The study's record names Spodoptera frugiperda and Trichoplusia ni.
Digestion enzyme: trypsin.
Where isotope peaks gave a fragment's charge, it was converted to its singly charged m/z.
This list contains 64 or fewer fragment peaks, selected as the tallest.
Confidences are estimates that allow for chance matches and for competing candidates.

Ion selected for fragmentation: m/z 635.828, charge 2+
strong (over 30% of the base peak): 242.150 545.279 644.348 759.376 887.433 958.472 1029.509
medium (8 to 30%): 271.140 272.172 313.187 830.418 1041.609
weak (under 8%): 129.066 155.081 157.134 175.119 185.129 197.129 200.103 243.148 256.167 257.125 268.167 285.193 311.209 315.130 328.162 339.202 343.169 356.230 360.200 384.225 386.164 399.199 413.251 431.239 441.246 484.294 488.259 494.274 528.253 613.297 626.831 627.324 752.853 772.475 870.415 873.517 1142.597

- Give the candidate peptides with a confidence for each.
  GALAAGADVGGAGQR
ID confidence: 99%

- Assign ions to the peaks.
  b2 129.066 | internal AL-28 157.134 | y1 175.119 | internal AL 185.129 | internal AAG 200.103 | b3 242.150 | internal ALA 256.167 | internal AGQ 257.125 | internal AAGA 271.140 | a4 285.193 | b4 313.187 | internal AGAD 315.130 | y3-17 343.169 | a5 356.230 | y3 360.200 | b5 384.225 | a6 413.251 | y4 431.239 | b6 441.246 | y5 488.259 | b7-18 494.274 | y6-17 528.253 | y6 545.279 | y7 644.348 | y8 759.376 | y9 830.418 | y10-17 870.415 | y10 887.433 | y11 958.472 | y12 1029.509 | y13 1142.597

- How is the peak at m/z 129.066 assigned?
  m/z 129.066, ion b2, the first 2 residues (GA), charge 1+.

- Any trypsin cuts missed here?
  No missed cleavages.

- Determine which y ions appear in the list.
  y1, y3, y4, y5, y6, y7, y8, y9, y10, y11, y12 and y13.

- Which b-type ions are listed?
  b2, b3, b4, b5 and b6.